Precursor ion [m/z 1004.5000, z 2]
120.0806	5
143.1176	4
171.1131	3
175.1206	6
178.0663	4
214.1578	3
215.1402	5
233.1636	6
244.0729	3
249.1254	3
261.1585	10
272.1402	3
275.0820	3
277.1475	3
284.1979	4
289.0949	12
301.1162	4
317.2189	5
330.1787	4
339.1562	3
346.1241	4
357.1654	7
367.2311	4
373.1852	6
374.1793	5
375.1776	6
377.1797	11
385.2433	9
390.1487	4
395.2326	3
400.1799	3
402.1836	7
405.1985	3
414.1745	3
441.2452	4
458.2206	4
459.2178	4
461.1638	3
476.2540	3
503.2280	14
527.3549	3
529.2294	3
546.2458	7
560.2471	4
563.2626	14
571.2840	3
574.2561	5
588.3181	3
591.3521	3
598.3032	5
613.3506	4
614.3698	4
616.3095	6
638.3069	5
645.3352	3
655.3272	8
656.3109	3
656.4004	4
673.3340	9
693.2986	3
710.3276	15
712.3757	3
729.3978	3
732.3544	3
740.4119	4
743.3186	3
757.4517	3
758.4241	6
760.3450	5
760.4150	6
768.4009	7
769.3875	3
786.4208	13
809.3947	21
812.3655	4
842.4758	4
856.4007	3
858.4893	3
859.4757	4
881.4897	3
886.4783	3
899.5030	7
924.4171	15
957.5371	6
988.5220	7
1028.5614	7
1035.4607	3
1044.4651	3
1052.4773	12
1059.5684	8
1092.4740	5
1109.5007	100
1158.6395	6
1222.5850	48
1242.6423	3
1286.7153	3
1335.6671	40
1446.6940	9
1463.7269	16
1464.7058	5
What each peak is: [(175.1206, "y1 +R"), (377.1797, "y3 +SD"), (563.2626, "y4 +W"), (710.3276, "y5 +F"), (809.3947, "y6 +V"), (924.4171, "y7 +D"), (1052.4773, "y8 +Q"), (1109.5007, "y9 +G"), (1222.5850, "y10 +I"), (1335.6671, "y11 +L"), (1463.7269, "y12 +Q"), (171.1131, "b2 +GI"), (284.1979, "b3 +L"), (385.2433, "b4 +T"), (673.3340, "b6 +C[Carbamidomethyl]Q"), (786.4208, "b7 +L"), (899.5030, "b8 +I"), (272.1402, "y2-H2O"), (693.2986, "y5-NH3"), (1035.4607, "y8-NH3"), (1092.4740, "y9-NH3"), (546.2458, "y9-H2O^2+"), (1446.6940, "y12-NH3"), (367.2311, "b4-H2O"), (655.3272, "b6-H2O"), (656.3109, "b6-NH3"), (768.4009, "b7-H2O"), (769.3875, "b7-NH3"), (881.4897, "b8-H2O"), (143.1176, "a2"), (645.3352, "a6"), (758.4241, "a7"), (215.1402, "int. LT"), (289.0949, "int. C[Carbamidomethyl]Q"), (301.1162, "int. GQD"), (400.1799, "int. GQDV"), (402.1836, "int. C[Carbamidomethyl]QL"), (503.2280, "int. LTC[Carbamidomethyl]Q"), (120.0806, "imm(F)")]
Leading candidate: GILTC[Carbamidomethyl]QLIGQDVFWSDR
How sure: 0.99
Precursor neutral mass: 2006.985 Da

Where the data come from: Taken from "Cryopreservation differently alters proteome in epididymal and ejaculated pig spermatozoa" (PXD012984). Sample origin: Sus scrofa domesticus. Experimental condition: material: spermatozoa. Digestion enzyme: trypsin. The instrument was TripleTOF 5600.